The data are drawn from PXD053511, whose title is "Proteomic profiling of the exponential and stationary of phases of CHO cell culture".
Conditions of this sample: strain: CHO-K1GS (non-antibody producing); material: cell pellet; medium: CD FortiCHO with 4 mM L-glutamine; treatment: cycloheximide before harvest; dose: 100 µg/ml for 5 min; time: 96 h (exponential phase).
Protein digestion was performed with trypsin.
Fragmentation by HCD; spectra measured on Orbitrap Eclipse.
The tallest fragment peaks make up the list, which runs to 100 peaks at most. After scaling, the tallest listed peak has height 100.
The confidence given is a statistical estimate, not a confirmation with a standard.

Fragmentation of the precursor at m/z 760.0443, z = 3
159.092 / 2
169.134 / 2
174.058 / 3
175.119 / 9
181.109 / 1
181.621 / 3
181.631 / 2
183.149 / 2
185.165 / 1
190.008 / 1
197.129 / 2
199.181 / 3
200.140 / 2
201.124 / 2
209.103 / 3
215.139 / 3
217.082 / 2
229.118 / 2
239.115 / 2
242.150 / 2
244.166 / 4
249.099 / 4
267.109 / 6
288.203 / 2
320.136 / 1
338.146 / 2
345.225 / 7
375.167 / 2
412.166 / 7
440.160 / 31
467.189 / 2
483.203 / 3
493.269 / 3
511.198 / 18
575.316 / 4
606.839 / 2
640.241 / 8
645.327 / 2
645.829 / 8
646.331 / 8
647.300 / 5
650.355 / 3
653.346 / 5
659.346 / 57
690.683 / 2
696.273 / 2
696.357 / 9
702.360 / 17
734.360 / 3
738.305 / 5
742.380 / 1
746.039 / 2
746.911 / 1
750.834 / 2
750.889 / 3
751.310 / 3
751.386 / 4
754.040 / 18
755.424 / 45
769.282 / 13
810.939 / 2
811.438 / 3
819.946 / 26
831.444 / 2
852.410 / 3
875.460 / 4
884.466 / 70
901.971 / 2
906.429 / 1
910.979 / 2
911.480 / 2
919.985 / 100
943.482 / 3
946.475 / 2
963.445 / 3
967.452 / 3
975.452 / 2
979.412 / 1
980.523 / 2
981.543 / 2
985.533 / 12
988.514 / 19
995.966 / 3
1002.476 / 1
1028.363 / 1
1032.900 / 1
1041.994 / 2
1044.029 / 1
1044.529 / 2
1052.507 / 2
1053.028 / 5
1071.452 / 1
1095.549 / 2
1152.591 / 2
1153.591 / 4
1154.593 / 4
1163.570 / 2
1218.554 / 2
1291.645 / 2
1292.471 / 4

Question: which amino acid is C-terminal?
Arginine, written R.

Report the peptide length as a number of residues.
Its length is 20 residues.

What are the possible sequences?
[Acetyl]-MEHAEEPLSARPALETEGLR [99%]

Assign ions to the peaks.
y17 2+ 919.985 | y16 2+ 884.466 | y18 3+ 659.346 | y14 2+ 755.424 | b3 440.160 | y15 2+ 819.946 | y18 2+ 988.514 | precursor-H2O 3+ 754.040 | b4 511.198 | y19 3+ 702.360 | b6 769.282 | y9 985.533 | y1 175.119 | b5 640.241 | y3 345.225 | a3 412.166 | EH internal 267.109 | b11 2+ 647.300 | y19 2+ 1053.028 | y5 575.316 | y16-H2O 2+ 875.460 | EH-H2O internal 249.099 | b17 2+ 967.452 | y15-NH3 2+ 811.438 | y12 2+ 650.355 | b1 174.058 | b15 2+ 852.410 | HA internal 209.103 | a4 483.203 | y9 2+ 493.269 | b18 2+ 995.966 | LS internal 201.124 | y17-NH3 2+ 911.480 | EHA internal 338.146 | EHAE internal 467.189 | y19-NH3 2+ 1044.529 | y2 288.203 | y15-H2O 2+ 810.939 | y17-H2O 2+ 910.979 | y11 2+ 606.839 | b19 2+ 1052.507 | EH-CO internal 239.115 | y14-NH3 2+ 746.911 | EHA-H2O internal 320.136 | b8 979.412 | HA-CO internal 181.109 | y19-H2O 2+ 1044.029